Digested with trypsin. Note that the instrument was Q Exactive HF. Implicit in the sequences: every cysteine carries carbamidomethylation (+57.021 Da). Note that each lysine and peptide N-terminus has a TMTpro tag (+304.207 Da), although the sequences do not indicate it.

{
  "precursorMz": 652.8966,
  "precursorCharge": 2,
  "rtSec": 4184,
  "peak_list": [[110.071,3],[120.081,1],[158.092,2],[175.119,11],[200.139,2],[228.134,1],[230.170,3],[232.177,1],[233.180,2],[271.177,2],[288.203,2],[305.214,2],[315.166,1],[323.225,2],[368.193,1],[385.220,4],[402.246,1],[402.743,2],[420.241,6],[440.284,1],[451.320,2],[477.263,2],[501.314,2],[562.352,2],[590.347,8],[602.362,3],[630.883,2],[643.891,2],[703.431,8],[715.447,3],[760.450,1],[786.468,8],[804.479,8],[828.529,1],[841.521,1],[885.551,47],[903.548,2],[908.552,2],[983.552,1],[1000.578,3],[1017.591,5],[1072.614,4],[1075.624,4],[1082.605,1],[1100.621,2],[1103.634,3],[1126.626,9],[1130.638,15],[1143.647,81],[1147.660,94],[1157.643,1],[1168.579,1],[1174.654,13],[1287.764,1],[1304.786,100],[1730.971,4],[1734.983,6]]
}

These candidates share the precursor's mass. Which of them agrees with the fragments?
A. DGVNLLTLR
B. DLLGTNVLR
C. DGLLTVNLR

C
The matched b and y ions number 7 for A, 9 for B and 15 for C.

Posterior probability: 0.99
Ion assignments: 158.092 -> y1-17 | 175.119 -> y1 | 271.177 -> y2-17 | 288.203 -> y2 | 305.214 -> cleaved tag | 315.166 -> TVN internal | 385.220 -> y3-17 | 402.246 -> y3 | 420.241 -> b1 | 477.263 -> b2 | 501.314 -> y4 | 562.352 -> a3 | 590.347 -> b3 | 602.362 -> y5 | 643.891 -> precursor-18^2+ | 703.431 -> b4 | 715.447 -> y6 | 786.468 -> b5-18 | 804.479 -> b5 | 828.529 -> y7 | 885.551 -> y8 | 903.548 -> b6 | 1017.591 -> b7 | 1304.786 -> precursor